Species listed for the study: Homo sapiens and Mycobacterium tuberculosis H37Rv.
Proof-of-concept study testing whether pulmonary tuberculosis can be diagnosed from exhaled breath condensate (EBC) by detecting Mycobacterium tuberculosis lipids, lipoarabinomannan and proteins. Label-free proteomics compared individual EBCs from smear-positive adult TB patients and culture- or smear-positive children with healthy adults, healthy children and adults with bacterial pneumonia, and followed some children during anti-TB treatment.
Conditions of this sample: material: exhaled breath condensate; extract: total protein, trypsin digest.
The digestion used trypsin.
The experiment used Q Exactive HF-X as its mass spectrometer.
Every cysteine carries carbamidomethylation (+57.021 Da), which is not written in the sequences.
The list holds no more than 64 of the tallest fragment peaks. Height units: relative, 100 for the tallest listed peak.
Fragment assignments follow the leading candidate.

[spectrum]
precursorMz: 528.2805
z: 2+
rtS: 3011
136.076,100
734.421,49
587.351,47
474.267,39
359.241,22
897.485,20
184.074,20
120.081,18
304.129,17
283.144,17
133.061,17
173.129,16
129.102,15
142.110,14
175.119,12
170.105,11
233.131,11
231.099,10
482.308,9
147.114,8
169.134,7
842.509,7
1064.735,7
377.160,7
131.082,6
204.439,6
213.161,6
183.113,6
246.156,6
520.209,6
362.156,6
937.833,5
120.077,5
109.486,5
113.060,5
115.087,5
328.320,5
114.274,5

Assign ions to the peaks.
{"y1 +R": 175.119, "y2 +A": 246.156, "y3 +L": 359.241, "y4 +D": 474.267, "y5 +I": 587.351, "y6 +F": 734.421, "y7 +Y": 897.485, "b3-H2O": 304.129, "a2": 131.082, "F immonium": 120.081, "Y immonium": 136.076}

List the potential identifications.
1) GTYFIDLAR: 99%

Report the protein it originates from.
(3R)-3-[(carboxymethyl)amino]fatty acid oxygenase/decarboxylase (Rv0097, P9WG83, Mycobacterium tuberculosis), residues 123 to 131.

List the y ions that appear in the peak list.
y1, y2, y3, y4, y5, y6 and y7.

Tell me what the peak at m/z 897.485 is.
The ion y7 gives the peak at m/z 897.485; it corresponds to the last 7 residues (YFIDLAR), charge 1+.

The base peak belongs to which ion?
Peak at m/z 136.076, assigned Y immonium: the immonium ion of tyrosine.